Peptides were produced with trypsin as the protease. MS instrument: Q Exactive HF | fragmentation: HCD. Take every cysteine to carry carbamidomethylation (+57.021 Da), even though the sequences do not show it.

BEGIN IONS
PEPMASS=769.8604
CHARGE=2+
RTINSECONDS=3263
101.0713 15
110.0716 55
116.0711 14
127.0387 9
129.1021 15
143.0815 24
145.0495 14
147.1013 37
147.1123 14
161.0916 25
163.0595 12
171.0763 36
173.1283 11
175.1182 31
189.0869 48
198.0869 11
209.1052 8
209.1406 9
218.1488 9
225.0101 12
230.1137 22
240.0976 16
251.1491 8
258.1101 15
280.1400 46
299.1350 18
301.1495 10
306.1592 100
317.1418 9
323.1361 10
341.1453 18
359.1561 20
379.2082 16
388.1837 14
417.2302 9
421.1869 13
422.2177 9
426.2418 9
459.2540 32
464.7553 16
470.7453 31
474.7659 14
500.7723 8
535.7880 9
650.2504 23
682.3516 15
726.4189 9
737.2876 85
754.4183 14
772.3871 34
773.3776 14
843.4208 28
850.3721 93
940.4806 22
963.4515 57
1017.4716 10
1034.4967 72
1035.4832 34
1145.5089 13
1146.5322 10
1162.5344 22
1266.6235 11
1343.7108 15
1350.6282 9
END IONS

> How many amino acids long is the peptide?
It contains 14 residues.

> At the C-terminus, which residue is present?
Arginine, written R.

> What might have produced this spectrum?
STSTQALLSNDDMR
Chance of being right: 0.99

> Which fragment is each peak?
101.0713 -> Imm-Q | 161.0916 -> a2 | 171.0763 -> b2-H2O | 175.1182 -> y1 | 189.0869 -> b2 | 230.1137 -> int(TQ) | 258.1101 -> b3-H2O | 301.1495 -> int(TQA) | 306.1592 -> y2 | 359.1561 -> b4-H2O | 388.1837 -> int(STQA) | 421.1869 -> y3 | 650.2504 -> y5 | 737.2876 -> y6 | 850.3721 -> y7 | 963.4515 -> y8 | 1017.4716 -> y9-NH3 | 1034.4967 -> y9 | 1145.5089 -> y10-NH3 | 1350.6282 -> y12

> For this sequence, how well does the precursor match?
The expected m/z is 769.8594, making the error +1.3 ppm.

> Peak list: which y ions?
y1, y2, y3, y5, y6, y7, y8, y9 and y12.

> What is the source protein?
Uncharacterized protein (CHLRE_03g199871v5, A0A2K3DZJ7), residues 1033 to 1046.